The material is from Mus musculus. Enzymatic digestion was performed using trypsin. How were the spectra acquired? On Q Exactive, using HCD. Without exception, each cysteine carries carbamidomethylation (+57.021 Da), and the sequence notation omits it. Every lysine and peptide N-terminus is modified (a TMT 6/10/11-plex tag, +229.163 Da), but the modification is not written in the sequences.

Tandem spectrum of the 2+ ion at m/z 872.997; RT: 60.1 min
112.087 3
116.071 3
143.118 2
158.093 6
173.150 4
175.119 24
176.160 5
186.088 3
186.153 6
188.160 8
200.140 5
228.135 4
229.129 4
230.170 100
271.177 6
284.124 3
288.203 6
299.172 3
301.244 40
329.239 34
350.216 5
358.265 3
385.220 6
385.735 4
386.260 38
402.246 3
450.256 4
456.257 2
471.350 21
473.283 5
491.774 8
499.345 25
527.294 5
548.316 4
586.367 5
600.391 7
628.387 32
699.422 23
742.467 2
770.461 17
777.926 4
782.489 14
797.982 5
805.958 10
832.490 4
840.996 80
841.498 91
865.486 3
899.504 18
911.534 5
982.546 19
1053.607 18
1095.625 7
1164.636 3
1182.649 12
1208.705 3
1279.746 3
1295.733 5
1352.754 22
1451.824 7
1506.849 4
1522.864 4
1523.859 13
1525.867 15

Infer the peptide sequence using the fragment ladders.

The precursor's neutral mass is 1743.979 Da, given m/z 872.997 and charge 2+.

y series read C-terminus first; origin at water plus a proton (19.018):
y1 175.119: +156.101 = R
y2 288.203: +113.084 = L/I
y3 402.246: +114.043 = N
y4 473.283: +71.037 = A
y5 586.367: +113.084 = L/I
MH+ minus the last y ion: 1158.62 = an open gap

Start at 1.007 (a proton) and follow the b series from the N-terminus:
b1 329.239: +328.232 = V with the terminal +229.16
b2 386.260: +57.021 = G
b3 499.345: +113.085 = L/I
b4 628.387: +129.042 = E
b5 699.422: +71.035 = A
b6 770.461: +71.039 = A
b7 899.504: +129.043 = E

From b 899.504, y 586.367 and the neutral mass: 260.12 = tentatively L/I + M(+15.99), or P + Y, order unknown

Combined: VGLEAAE<gap 260.12>LANLR. These steps give only the mass of each gap. Read L as L or I.

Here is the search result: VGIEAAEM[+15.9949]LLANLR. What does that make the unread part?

260.12 = M[+15.9949]L (calculated 260.119)
The whole peptide comes to 1743.976 Da, against 1743.979 measured.

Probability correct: 99%
Fragment ions: Imm-R-NH3 112.087 | y1-NH3 158.093 | y1 175.119 | tag ion 230.170 | y2-NH3 271.177 | y2 288.203 | int(LAN) 299.172 | a1 301.244 | b1 329.239 | a2 358.265 | y3-NH3 385.220 | b2 386.260 | y3 402.246 | y4-NH3 456.257 | a3 471.350 | y4 473.283 | b3 499.345 | y5 586.367 | a4 600.391 | b4 628.387 | b5 699.422 | a6 742.467 | b6 770.461 | y7-CH4SO 782.489 | parent-CH4SO^2 840.996 | parent-CH4SO^2 13C 841.498 | b7 899.504 | y8-CH4SO 911.534 | b8-CH4SO 982.546 | y10-CH4SO 1053.607 | b9-CH4SO 1095.625 | y11-CH4SO 1182.649 | b10-CH4SO 1208.705 | b11-CH4SO 1279.746 | y12-CH4SO 1295.733 | y13-CH4SO 1352.754